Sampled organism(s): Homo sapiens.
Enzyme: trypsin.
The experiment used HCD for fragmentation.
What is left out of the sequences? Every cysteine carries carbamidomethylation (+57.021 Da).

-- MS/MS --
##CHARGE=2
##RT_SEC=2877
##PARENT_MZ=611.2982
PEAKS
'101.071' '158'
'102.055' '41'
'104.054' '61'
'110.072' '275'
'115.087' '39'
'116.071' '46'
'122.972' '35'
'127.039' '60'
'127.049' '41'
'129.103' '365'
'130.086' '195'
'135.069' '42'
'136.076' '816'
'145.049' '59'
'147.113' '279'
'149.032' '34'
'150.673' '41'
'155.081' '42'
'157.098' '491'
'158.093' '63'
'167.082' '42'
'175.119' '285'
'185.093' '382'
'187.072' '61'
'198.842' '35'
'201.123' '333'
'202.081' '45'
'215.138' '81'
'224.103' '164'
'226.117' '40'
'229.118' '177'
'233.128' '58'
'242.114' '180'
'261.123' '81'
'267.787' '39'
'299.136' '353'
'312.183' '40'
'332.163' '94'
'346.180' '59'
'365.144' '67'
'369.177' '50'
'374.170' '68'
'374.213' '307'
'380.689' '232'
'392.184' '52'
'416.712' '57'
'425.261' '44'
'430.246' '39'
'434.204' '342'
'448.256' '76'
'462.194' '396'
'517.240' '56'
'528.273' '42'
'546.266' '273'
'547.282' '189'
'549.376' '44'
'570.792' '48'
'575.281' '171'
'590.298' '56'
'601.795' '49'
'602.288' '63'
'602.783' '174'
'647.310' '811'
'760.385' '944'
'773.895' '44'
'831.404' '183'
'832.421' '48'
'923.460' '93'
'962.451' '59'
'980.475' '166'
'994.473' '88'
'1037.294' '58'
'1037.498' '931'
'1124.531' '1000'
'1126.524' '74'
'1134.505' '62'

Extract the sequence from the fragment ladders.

The precursor sits at m/z 611.2982 with charge 2+, so the neutral mass is 1220.582 Da.

The y ions, taken from the C-terminus, build up from water plus a proton (19.018):
y1 175.119: +156.101 = R
y3 374.213: +199.094 = possibly A + Q (order not shown)
y5 546.266: +172.053 = possibly D + G (order not shown)
y6 647.310: +101.044 = T
y7 760.385: +113.075 = L/I
y8 923.460: +163.075 = Y
y9 980.475: +57.015 = G
y10 1037.498: +57.023 = G
y11 1124.531: +87.033 = S
From the last y ion up to MH+: 97.06 = P

b series from the N-terminal end, starting value H+ (1.007):
b2 185.093: +184.086 = possibly P + S (order not shown)
b3 242.114: +57.021 = G
b4 299.136: +57.022 = G
b5 462.194: +163.058 = Y
b6 575.281: +113.087 = L/I

Result: PSGGYLT<172.053><199.094>R, incomplete where a mass is shown. Read L as L or I.

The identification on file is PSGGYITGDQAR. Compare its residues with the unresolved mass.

172.053 = GD (calculated 172.048)
199.094 = QA (calculated 199.096)
Whole peptide: calculated 1220.579 Da, measured 1220.582.

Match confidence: secure
Peak assignments:
ion	m/z
y1	175.119
y3	374.213
y5	546.266
y6	647.310
y7	760.385
y8	923.460
y9	980.475
y10	1037.498
y11	1124.531
b2	185.093
b3	242.114
b4	299.136
b5	462.194
b6	575.281
y1-NH3	158.093
y9-H2O	962.451
b2-H2O	167.082
b3-H2O	224.103
a2	157.098
a5	434.204
a6	547.282
precursor-H2O²⁺	602.288
precursor-NH3²⁺	602.783
internal SGG	202.081
internal IT	215.138
internal SGGY	365.144
imm. Q	101.071
imm. Y	136.076